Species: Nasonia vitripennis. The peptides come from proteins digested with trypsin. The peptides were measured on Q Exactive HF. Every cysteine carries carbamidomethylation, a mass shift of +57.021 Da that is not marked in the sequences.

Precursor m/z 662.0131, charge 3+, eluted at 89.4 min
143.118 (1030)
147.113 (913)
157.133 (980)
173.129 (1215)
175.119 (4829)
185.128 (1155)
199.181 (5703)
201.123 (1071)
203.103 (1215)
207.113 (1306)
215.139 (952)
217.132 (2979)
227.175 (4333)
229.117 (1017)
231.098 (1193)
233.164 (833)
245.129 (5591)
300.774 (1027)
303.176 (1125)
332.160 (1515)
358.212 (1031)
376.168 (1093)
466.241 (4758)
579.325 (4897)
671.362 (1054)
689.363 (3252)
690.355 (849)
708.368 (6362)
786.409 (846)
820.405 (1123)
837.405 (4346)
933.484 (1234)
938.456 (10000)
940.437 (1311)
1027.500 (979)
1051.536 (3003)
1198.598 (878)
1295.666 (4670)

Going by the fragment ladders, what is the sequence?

The precursor at m/z 662.0131 with charge 3+ has a neutral mass of 1983.017 Da.

Start at 19.018 (water plus a proton) and follow the y series from the C-terminus:
y1 175.119: +156.101 = R
y2 303.176: +128.057 = Q
y3 466.241: +163.065 = Y
y4 579.325: +113.084 = L/I
y5 708.368: +129.043 = E
y6 837.405: +129.037 = E
y7 938.456: +101.051 = T
y8 1051.536: +113.080 = L/I
y9 1198.598: +147.062 = F
y10 1295.666: +97.068 = P
Whole peptide (MH+) minus the last y ion: 688.36 = a gap, not read here

Start at 1.007 (a proton) and follow the b series from the N-terminus:
b2 227.175: +226.168 = tentatively L/I + L/I
b(n) 689.363: +462.188 = a gap, not read here
b(n) 786.409: +97.046 = P
b(n) 933.484: +147.075 = F

Together the steps give <gap 226.168><gap 462.188>PFLTEELYQR, with each open stretch written as its mass. Any L could be I.

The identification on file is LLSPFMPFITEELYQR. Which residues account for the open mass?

226.168: LL, 226.168 by calculation
462.188: SPFM, 462.194 by calculation
Total: 1983.018 Da calculated, 1983.017 Da from the precursor.

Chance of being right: 0.99
Marked peaks: y1 (175.119) | y2 (303.176) | y3 (466.241) | y4 (579.325) | y5 (708.368) | y6 (837.405) | y7 (938.456) | y8 (1051.536) | y9 (1198.598) | y10 (1295.666) | b2 (227.175) | b6 (689.363) | b7 (786.409) | b8 (933.484) | y5-H2O (690.355) | b6-H2O (671.362) | a2 (199.181) | int LS-CO (173.129) | int LS (201.123) | int TE-CO (203.103) | int IT (215.139) | int PF-CO (217.132) | int TE (231.098) | int PF (245.129) | int SPF (332.160) | int PFI (358.212) | int PFM (376.168)